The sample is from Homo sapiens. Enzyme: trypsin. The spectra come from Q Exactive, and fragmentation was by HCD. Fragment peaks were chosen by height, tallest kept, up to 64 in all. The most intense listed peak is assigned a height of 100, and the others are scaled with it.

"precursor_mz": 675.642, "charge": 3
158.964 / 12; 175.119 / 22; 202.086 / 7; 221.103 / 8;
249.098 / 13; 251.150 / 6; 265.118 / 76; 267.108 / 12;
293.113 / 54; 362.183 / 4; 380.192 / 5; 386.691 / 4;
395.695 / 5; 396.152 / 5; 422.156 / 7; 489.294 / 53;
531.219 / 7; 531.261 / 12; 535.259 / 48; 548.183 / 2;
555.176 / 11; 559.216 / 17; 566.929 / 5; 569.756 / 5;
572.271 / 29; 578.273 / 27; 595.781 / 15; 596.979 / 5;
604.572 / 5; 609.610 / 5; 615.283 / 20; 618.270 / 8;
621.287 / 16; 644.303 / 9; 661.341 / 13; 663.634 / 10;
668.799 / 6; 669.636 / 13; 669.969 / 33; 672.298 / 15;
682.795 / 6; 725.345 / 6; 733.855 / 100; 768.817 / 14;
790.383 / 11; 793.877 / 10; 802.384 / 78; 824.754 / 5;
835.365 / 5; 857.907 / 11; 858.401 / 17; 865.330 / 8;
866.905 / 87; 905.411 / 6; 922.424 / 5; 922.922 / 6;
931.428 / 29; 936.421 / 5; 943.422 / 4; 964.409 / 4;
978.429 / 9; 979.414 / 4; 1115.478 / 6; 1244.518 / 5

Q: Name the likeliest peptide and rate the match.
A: YEEHLYERDEGDKWR
Assignment confidence: 99%

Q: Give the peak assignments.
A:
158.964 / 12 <?>; 175.119 / 22 <y1>; 202.086 / 7 <?>; 221.103 / 8 <?>;
249.098 / 13 <int. EH-H2O>; 251.150 / 6 <int. HL>; 265.118 / 76 <a2>; 267.108 / 12 <int. EH>;
293.113 / 54 <b2>; 362.183 / 4 <int. EHL-H2O>; 380.192 / 5 <int. EHL>; 386.691 / 4 <y6-H2O²⁺>;
395.695 / 5 <y6²⁺>; 396.152 / 5 <int. EEH>; 422.156 / 7 <b3>; 489.294 / 53 <y3>;
531.219 / 7 <a4>; 531.261 / 12 <y8²⁺>; 535.259 / 48 <y12³⁺>; 548.183 / 2 <?>;
555.176 / 11 <?>; 559.216 / 17 <b4>; 566.929 / 5 <?>; 569.756 / 5 <?>;
572.271 / 29 <?>; 578.273 / 27 <y13³⁺>; 595.781 / 15 <y9²⁺>; 596.979 / 5 <?>;
604.572 / 5 <?>; 609.610 / 5 <?>; 615.283 / 20 <?>; 618.270 / 8 <b9²⁺>;
621.287 / 16 <y14³⁺>; 644.303 / 9 <a5>; 661.341 / 13 <y5>; 663.634 / 10 <?>;
668.799 / 6 <y10-NH3²⁺>; 669.636 / 13 <p-H2O³⁺>; 669.969 / 33 <p-NH3³⁺>; 672.298 / 15 <b5>;
682.795 / 6 <b10²⁺>; 725.345 / 6 <y11-NH3²⁺>; 733.855 / 100 <y11²⁺>; 768.817 / 14 <b12²⁺>;
790.383 / 11 <y6>; 793.877 / 10 <y12-NH3²⁺>; 802.384 / 78 <y12²⁺>; 824.754 / 5 <?>;
835.365 / 5 <b6>; 857.907 / 11 <y13-H2O²⁺>; 858.401 / 17 <y13-H2O²⁺ M+1>; 865.330 / 8 <?>;
866.905 / 87 <y13²⁺>; 905.411 / 6 <y7>; 922.424 / 5 <y14-H2O²⁺>; 922.922 / 6 <y14-NH3²⁺>;
931.428 / 29 <y14²⁺>; 936.421 / 5 <?>; 943.422 / 4 <?>; 964.409 / 4 <b7>;
978.429 / 9 <?>; 979.414 / 4 <?>; 1115.478 / 6 <?>; 1244.518 / 5 <?>